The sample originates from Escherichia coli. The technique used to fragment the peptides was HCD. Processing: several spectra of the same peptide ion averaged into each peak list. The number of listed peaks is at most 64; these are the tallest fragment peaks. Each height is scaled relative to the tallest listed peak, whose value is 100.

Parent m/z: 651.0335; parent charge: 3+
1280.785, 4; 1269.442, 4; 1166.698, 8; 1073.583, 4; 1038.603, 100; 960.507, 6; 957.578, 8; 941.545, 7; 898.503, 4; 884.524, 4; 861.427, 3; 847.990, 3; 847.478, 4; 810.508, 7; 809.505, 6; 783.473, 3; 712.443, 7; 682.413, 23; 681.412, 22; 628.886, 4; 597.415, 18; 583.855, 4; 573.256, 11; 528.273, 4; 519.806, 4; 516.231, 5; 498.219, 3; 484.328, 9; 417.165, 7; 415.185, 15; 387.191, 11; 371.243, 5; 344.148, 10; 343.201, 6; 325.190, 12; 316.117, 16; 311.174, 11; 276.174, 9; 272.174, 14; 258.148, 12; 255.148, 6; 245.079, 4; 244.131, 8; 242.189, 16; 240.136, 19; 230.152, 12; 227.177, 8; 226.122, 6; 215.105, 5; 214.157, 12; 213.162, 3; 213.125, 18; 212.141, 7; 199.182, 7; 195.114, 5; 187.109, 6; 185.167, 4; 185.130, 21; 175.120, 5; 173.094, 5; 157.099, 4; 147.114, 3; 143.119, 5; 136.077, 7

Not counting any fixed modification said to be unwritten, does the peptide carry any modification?
Yep: carbamidomethylation on the N-terminus.

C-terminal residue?
R, that is, arginine.

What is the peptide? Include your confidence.
[Carbamidomethyl]-VTAEDVLKPGTADILVPR (prob. 0.99)

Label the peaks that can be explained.
157.099 b1, 173.094 internal-TA, 175.120 y1, 185.167 internal-VL-CO, 187.109 internal-DV-CO, 199.182 internal-IL-CO, 213.162 internal-VL, 215.105 internal-DV, 227.177 internal-IL, 230.152 a2, 240.136 b2-H2O, 242.189 internal-LK, 245.079 internal-ED, 255.148 y2-NH3, 258.148 b2, 272.174 y2, 311.174 b3-H2O, 316.117 internal-AED, 344.148 internal-EDV, 371.243 y3, 415.185 internal-AEDV, 417.165 internal-TAED, 484.328 y4, 519.806 y10²⁺, 573.256 b5, 583.855 y11²⁺, 597.415 y5, 681.412 y13-NH3²⁺, 712.443 y6, 783.473 y7, 847.478 y16²⁺, 847.990 y16²⁺ M+1, 884.524 y8, 941.545 y9, 1038.603 y10, 1166.698 y11

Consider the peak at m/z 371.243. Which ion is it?
The peak at m/z 371.243 is assigned to y3, which represents the last 3 residues (VPR), charge 1+.